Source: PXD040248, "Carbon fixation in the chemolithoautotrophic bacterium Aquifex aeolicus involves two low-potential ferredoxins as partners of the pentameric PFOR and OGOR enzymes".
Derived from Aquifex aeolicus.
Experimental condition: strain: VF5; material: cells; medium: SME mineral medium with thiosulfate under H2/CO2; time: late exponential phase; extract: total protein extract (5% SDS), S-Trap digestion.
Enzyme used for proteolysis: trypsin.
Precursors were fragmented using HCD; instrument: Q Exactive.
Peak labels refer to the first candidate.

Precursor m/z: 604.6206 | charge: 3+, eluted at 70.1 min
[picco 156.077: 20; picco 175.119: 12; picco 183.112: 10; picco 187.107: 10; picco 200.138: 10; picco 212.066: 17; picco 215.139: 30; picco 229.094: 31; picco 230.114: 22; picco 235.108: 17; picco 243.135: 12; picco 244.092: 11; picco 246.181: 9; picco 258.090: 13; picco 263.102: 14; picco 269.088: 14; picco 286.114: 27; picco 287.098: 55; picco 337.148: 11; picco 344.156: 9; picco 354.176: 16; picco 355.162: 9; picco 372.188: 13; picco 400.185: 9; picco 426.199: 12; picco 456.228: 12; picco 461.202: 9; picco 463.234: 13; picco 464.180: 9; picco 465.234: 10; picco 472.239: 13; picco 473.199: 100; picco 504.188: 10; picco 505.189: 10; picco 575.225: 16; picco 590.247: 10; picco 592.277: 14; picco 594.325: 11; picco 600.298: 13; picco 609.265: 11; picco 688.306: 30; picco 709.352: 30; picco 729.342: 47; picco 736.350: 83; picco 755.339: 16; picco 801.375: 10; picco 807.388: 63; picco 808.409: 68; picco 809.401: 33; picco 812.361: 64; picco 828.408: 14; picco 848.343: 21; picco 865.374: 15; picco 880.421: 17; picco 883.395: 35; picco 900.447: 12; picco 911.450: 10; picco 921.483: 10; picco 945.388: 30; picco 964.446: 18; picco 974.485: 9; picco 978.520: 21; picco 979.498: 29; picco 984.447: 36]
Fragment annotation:
| m/z | ion |
|---|---|
| 230.114 | int TAG |
| 246.181 | y(2)+ |
| 355.162 | b(3)-H2O+ |
| 456.228 | b(8)-H2O++ |
| 463.234 | y(4)+ |
| 465.234 | b(8)++ |
| 472.239 | b(4)+ |
| 592.277 | y(5)+ |
| 600.298 | b(5)+ |
| 729.342 | b(6)+ |
| 755.339 | y(6)+ |
| 812.361 | y(7)+ |
| 828.408 | b(7)+ |
| 883.395 | y(8)+ |
| 911.450 | b(8)-H2O+ |
| 984.447 | y(9)+ |
Candidate sequences:
  KEDVQEVTAGYEC(cam)GVK (confidence 99%)
Mods: carbamidomethylation on C13 | Molecular formula: C76H122N20O29S | Precursor error: -0.4 ppm | Bonds covered: 10 of 15 | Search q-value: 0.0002 | Taxon: Aquifex aeolicus | Neutral mass: 1810.840 Da | Order not shown by the fragments: K1-V4, C13-G14, V15-K16